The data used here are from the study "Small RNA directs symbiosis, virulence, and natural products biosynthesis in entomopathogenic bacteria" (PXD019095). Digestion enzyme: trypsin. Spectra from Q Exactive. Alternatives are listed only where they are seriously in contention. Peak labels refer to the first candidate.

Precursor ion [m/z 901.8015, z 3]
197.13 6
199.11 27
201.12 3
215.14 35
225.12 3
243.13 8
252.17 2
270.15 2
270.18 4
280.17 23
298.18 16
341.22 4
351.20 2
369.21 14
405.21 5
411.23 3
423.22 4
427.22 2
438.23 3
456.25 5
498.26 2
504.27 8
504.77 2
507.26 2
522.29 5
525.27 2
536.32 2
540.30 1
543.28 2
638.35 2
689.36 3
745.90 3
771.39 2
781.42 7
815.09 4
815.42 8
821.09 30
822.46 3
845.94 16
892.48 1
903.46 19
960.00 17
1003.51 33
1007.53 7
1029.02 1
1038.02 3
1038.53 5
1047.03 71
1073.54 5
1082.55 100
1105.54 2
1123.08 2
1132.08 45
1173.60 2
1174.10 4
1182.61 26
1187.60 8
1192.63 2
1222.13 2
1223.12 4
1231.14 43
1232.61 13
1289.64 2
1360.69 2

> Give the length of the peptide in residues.
The peptide is 25 residues long.

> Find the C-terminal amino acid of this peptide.
R = arginine.

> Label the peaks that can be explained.
536.32 [y4+], 411.23 [y6++], 1007.53 [y8+], 689.36 [y12++], 745.90 [y13++], 781.42 [y14++], 845.94 [y15++], 903.46 [y16++], 960.00 [y17++], 1003.51 [y18++], 1047.03 [y19++], 1082.55 [y20++], 1132.08 [y21++], 1182.61 [y22++], 1231.14 [y23++], 821.09 [y23+++], 243.13 [b2+], 540.30 [b5+], 1289.64 [y11-NH3+], 1360.69 [y12-NH3+], 1038.02 [y19-H2O++], 1038.53 [y19-NH3++], 1073.54 [y20-H2O++], 1123.08 [y21-H2O++], 1173.60 [y22-H2O++], 1174.10 [y22-NH3++], 1222.13 [y23-H2O++], 225.12 [b2-H2O+], 423.22 [b4-H2O+], 522.29 [b5-H2O+], 215.14 [a2+], 199.11 [internal PT], 201.12 [internal TV], 280.17 [internal PTV-H2O], 298.18 [internal PTV], 369.21 [internal PTVA], 456.25 [internal PTVAS], 543.28 [internal PTVASS]

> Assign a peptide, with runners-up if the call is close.
EIPTVASSLDEALAALDADREFLTR, 0.99